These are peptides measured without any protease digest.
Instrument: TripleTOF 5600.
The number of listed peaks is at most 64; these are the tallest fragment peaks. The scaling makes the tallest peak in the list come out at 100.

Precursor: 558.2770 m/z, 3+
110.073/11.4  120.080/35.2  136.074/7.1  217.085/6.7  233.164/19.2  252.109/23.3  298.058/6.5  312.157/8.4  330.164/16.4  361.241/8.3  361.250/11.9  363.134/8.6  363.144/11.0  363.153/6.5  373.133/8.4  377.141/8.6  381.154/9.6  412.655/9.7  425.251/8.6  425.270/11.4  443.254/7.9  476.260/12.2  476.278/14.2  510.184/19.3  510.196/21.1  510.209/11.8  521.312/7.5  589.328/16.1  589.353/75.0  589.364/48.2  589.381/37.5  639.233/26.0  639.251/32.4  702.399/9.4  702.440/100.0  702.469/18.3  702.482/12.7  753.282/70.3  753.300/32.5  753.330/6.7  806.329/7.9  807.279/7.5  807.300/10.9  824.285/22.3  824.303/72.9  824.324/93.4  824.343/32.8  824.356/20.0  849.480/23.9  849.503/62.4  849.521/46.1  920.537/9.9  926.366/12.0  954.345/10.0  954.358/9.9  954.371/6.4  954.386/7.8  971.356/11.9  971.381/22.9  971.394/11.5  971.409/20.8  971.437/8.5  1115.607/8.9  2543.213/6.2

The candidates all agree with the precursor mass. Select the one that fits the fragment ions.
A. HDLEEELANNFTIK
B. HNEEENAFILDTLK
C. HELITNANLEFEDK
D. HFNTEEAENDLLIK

B, that is, HNEEENAFILDTLK.

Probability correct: 99%
Fragment matches:
110.073,imm(H)
120.080,imm(F)
252.109,b2
330.164,int LDT
361.241,y3
363.144,b3-H2O
373.133,int NEE
377.141,b6++
381.154,b3
412.655,b7++
425.251,y7++
476.278,y4
510.196,b4
589.353,y5
639.233,b5
702.440,y6
753.282,b6
807.300,b7-NH3
824.324,b7
849.503,y7
920.537,y8
954.358,b8-NH3
971.381,b8